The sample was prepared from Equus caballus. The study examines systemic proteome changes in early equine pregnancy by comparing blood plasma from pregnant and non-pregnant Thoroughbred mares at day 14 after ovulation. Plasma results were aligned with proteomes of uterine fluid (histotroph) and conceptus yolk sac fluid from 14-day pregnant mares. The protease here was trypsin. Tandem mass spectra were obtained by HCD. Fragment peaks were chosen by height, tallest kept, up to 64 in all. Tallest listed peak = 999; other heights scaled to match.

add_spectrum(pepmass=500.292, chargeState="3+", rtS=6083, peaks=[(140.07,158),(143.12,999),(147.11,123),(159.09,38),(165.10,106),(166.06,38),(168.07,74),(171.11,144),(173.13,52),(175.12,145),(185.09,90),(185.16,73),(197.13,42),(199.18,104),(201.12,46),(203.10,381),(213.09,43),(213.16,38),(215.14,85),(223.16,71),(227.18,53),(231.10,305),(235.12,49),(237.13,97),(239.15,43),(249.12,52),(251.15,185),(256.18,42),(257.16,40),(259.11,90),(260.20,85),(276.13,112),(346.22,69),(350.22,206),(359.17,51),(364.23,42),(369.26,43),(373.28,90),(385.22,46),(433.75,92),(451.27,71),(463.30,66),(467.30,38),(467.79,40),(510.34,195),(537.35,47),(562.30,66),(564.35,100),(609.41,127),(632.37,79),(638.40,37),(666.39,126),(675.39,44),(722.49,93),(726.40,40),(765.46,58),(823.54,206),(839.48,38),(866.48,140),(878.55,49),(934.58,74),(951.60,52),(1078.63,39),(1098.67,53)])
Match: GITEFQTLVHLLK
Reliability: 99%
Modifications: none
Monoisotopic mass: 1497.8555 Da
Matched intensity: 41%
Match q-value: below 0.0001
Observed mass: 1497.854 Da
Residues the ladder does not order: G1-I2, T3-E4
What each peak is:
- 147.11: y(1)
- 260.20: y(2)
- 373.28: y(3)
- 510.34: y(4)
- 609.41: y(5)
- 722.49: y(6)
- 823.54: y(7)
- 951.60: y(8)
- 1098.67: y(9)
- 171.11: b(2)
- 934.58: y(8)-NH3
- 467.30: y(8)-H2O^2+
- 467.79: y(8)-NH3^2+
- 143.12: a(2)
- 350.22: int(LVH)
- 364.23: int(HLL)
- 451.27: int(TLVH)
- 463.30: int(LVHL)